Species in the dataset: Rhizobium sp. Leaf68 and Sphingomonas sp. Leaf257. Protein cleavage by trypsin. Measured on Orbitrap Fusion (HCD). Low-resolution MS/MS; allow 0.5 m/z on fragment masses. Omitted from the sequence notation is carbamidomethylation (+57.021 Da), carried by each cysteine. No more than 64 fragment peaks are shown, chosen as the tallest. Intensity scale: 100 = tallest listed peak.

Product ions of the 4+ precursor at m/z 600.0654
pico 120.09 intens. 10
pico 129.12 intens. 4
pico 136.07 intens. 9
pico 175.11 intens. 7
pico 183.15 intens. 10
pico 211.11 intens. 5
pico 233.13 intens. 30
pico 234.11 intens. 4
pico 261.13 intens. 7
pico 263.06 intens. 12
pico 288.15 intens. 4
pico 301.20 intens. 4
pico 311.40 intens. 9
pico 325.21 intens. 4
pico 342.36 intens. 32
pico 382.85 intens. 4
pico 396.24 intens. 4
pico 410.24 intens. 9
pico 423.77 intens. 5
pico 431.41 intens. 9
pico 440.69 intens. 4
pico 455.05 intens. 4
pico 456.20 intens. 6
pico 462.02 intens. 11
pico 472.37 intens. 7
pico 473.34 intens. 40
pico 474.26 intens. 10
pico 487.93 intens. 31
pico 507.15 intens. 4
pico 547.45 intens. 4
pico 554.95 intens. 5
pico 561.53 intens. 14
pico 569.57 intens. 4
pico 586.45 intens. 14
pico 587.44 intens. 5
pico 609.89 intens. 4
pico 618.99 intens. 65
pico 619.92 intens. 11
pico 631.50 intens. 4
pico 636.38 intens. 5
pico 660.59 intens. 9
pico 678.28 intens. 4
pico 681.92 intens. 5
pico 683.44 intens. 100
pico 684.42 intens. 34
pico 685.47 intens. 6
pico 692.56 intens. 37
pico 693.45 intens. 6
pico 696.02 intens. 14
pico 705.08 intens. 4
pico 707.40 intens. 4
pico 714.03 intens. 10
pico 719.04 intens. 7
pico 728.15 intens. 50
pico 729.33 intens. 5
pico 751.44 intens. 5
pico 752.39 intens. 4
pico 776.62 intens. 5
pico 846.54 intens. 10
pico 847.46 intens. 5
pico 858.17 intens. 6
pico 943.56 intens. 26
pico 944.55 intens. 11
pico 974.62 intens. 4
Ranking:
  AKHGLEAGPLFDM[Oxidation]APYPINAIR [firm]
Molecular formula: C109H169N29O30S
Calculated mass: 2396.2311 Da
Matched intensity: 73%
Peaks accounted for: F immonium at 120.09 | Y immonium at 136.07 | y1 at 175.11 | b2-17 at 183.15 | y2 at 288.15 | y6(2+) at 342.36 | b8(2+) at 382.85 | y7(2+) at 423.77 | b9(2+) at 431.41 | b13(3+) at 462.02 | y8(2+) at 472.37 | y4 at 473.34 | y4 13C at 474.26 | b10(2+) at 487.93 | b11(2+) at 561.53 | y5 at 586.45 | y5 13C at 587.44 | b12(2+) at 618.99 | b6 at 636.38 | y6 at 683.44 | y6 13C at 684.42 | b13(2+) at 692.56 | b7 at 707.40 | b14(2+) at 728.15 | b15(2+) at 776.62 | y7 at 846.54 | y7 13C at 847.46 | b16(2+) at 858.17 | y8 at 943.56 | y8 13C at 944.55 | b10 at 974.62